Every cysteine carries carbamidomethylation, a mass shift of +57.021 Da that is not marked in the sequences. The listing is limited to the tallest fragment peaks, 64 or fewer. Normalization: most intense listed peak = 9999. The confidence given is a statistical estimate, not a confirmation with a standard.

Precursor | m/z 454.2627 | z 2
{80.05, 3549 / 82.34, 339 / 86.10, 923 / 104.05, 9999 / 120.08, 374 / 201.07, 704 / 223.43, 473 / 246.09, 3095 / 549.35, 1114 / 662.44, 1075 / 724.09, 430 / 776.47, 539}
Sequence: MNLFVRK [0.99]
Elemental formula: C41H70N12O9S
Precursor mass error: -0.1 ppm
Intensity explained: 76%
Protein match: RNA-binding protein (NVIE_028470, A0A060HUK8)
Taxon: Nitrososphaera viennensis
Peaks accounted for:
- M immonium, 104.05
- b2, 246.09
- y4, 549.35
- y5, 662.44
- L/I immonium, 86.10
- y6, 776.47
- F immonium, 120.08

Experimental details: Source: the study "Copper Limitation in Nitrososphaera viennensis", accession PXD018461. Sample: Nitrososphaera viennensis EN76. Sample conditions: strain: EN76; material: cells; treatment: copper limitation (TETA chelator); time: 13 days; extract: TRIzol protein extract. Protease for the digest: trypsin. MS/MS acquired on Q Exactive Plus. The software merged each recognised isotope cluster into one peak at charge 1.